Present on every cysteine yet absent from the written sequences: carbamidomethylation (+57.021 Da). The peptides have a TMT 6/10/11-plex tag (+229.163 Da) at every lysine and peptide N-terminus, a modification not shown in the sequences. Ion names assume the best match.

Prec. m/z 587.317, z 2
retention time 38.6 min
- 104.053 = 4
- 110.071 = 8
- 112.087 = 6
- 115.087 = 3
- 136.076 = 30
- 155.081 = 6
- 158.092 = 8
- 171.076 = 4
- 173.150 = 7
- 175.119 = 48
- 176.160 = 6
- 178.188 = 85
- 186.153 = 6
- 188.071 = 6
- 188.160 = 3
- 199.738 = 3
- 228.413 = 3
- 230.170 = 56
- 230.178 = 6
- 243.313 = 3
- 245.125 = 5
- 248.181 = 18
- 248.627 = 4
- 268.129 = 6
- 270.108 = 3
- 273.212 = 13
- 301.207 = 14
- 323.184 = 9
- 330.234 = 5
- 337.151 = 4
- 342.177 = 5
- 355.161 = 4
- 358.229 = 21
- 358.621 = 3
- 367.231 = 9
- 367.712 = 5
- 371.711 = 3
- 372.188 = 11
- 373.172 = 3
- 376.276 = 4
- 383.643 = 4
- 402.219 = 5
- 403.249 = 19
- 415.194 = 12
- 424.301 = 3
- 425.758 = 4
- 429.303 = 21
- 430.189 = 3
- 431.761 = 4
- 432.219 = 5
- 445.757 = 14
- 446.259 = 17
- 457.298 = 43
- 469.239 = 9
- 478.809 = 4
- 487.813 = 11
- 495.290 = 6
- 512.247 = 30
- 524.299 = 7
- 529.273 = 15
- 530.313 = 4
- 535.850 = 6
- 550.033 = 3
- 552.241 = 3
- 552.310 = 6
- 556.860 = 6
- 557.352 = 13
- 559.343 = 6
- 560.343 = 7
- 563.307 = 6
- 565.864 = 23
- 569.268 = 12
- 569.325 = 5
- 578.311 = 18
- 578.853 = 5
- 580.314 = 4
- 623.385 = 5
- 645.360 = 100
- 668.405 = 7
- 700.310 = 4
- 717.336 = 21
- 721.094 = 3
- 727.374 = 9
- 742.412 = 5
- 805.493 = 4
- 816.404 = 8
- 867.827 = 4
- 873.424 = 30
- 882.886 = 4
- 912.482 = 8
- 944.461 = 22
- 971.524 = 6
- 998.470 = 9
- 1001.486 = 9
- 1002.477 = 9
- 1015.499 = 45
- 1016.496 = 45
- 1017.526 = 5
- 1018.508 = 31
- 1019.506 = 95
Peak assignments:
175.119: y_1 +R
432.219: y_4 +P(ox)GS
529.273: y_5 +P
717.336: y_7 +MG
816.404: y_8 +V
873.424: y_9 +G
301.207: b_1 +A
358.229: b_2 +G
457.298: b_3 +V
645.360: b_5 +MG
742.412: b_6 +P
912.482: b_8 +P(ox)G
158.092: y_1-NH3
245.125: y_2-NH3
415.194: y_4-NH3
512.247: y_5-NH3
569.268: y_6-NH3
700.310: y_7-NH3
273.212: a_1
330.234: a_2
429.303: a_3
578.311: precursor-H2O²⁺
268.129: internal-GPP(ox)
355.161: internal-PP(ox)GS
104.053: immonium M
112.087: immonium R-NH3
230.170: tag ion
Sequence: AGVMGPP(ox)GSR
Assignment confidence: 75%

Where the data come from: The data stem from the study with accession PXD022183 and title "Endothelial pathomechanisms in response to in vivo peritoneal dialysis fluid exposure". The sample was prepared from Homo sapiens. Proteolytic enzyme: trypsin. The measurements used Q Exactive as the mass spectrometer and HCD for fragmentation.